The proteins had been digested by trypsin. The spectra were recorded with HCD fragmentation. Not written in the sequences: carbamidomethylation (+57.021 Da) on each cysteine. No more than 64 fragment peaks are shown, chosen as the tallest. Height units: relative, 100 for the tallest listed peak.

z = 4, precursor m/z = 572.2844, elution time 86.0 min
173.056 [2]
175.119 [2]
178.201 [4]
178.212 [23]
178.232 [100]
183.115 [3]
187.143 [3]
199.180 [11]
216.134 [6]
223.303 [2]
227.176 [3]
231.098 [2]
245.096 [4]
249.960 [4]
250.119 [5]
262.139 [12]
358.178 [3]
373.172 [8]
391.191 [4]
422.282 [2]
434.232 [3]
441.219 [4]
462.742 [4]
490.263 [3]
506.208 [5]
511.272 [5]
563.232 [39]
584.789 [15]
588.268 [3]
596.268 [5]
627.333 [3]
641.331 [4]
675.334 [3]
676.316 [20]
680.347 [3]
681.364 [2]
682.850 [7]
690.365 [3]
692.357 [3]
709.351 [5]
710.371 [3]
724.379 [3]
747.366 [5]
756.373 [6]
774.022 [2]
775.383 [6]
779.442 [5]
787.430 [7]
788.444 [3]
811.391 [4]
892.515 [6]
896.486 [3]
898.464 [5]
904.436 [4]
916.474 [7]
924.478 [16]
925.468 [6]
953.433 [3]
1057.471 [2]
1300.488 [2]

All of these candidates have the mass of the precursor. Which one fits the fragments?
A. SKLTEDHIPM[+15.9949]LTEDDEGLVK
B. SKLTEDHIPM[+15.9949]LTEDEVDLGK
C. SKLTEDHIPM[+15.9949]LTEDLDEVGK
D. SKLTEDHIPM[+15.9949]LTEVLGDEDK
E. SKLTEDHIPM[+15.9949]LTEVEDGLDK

Result: D, SKLTEDHIPM[+15.9949]LTEVLGDEDK.

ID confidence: 99%
Fragment ions: y5 at 563.232, y6 at 676.316, b8 at 924.478, b10++ at 584.789, y2 at 262.139, y3-H2O at 373.172, b12-H2O++ at 682.850, b2 at 216.134, b13++ at 756.373, y7 at 775.383, b13-H2O++ at 747.366, b9++ at 511.272, y4 at 506.208, b8++ at 462.742, y8 at 904.436, y4-NH3++ at 245.096, b11++ at 641.331, b7 at 811.391, internal IPM[+15.9949] at 358.178, internal PM[+15.9949]LTE at 588.268, a8 at 896.486